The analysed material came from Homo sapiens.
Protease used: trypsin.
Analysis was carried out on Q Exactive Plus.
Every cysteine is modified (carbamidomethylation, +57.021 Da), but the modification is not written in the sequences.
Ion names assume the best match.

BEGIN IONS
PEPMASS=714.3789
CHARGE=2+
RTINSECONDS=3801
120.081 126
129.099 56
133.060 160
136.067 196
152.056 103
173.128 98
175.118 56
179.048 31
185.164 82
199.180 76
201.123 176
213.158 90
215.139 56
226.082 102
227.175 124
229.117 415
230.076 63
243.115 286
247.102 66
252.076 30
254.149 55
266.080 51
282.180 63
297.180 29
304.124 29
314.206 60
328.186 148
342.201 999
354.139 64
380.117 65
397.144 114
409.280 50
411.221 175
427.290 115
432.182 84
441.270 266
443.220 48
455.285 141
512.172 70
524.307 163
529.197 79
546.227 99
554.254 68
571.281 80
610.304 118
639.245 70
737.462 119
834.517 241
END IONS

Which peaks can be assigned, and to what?
133.060: y1, 247.102: y2, 304.124: y3, 432.182: y4, 546.227: y5, 229.117: b2, 342.201: b3, 455.285: b4, 230.076: y2-17, 529.197: y5-17, 201.123: a2, 314.206: a3, 427.290: a4, 441.270: int DLLV, 443.220: int SLQN

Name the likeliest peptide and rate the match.
IDLLVSLQNQGNN
ID confidence: very high, 99%

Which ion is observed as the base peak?
m/z 342.201 represents b3, namely the first 3 residues (IDL), charge 1+.

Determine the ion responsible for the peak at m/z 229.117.
The annotation at m/z 229.117 is b2, which stands for the first 2 residues (ID), charge 1+.

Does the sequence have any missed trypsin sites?
No, none.